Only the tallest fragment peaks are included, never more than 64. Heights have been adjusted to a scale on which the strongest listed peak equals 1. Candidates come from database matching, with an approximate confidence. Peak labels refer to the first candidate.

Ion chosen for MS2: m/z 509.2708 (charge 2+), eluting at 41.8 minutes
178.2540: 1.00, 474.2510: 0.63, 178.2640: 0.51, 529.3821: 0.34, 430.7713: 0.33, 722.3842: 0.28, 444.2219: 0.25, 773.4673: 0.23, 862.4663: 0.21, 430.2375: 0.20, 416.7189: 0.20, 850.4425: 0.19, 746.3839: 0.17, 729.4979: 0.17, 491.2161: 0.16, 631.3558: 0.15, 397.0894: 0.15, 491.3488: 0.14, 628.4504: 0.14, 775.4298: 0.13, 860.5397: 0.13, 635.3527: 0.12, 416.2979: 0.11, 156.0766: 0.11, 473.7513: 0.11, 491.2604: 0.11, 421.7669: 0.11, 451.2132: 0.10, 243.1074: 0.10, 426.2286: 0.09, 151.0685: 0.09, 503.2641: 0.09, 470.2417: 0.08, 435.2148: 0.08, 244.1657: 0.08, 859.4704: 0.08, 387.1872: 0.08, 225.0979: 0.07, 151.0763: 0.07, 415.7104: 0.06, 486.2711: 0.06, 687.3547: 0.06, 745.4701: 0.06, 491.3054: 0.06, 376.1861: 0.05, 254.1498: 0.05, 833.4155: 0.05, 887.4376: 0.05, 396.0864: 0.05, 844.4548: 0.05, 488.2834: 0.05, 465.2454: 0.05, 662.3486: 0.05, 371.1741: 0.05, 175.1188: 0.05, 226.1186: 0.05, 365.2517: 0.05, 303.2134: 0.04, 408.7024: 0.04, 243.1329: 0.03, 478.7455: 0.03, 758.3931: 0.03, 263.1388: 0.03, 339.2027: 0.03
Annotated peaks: 156.0766 is y1 +H, 243.1074 is y2 +S, 503.2641 is y4 +FL, 631.3558 is y5 +K, 746.3839 is y6 +D, 859.4704 is y7 +L, 430.2375 is y7^2, 473.7513 is y8^2 +S, 387.1872 is b4, 662.3486 is b6 +KF, 775.4298 is b7 +L, 862.4663 is b8 +S, 225.0979 is y2-H2O, 243.1329 is y4-H2O^2, 465.2454 is y8-NH3^2, 254.1498 is b3-H2O, 844.4548 is b8-H2O, 244.1657 is a3
Proposed peptide: ASLDKFLSH, probability 99%
Modified residues: none | Share of listed intensity explained: 21% | Source protein: Hemoglobin subunit theta-1 (HBQ1, P09105) | Species: Homo sapiens | Measured neutral mass: 1016.527 Da
Apparently also in the isolation window: GVMTVLIKR (2+, m/z 508.82): 175.1188 is y1, 303.2134 is y2, 416.2979 is y3, 529.3821 is y4, 628.4504 is y5, 729.4979 is y6, 860.5397 is y7

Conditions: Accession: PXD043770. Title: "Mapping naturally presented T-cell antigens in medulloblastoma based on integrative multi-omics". The sample was obtained from Homo sapiens. Conditions of this sample: material: brain tumor tissue; clinical group: medulloblastoma; extract: HLA class I immunoprecipitation (W6/32). A protease was not used on the sample before the peptides were measured. Mass spectrometer: Orbitrap Fusion Lumos. Fragmentation method: CID.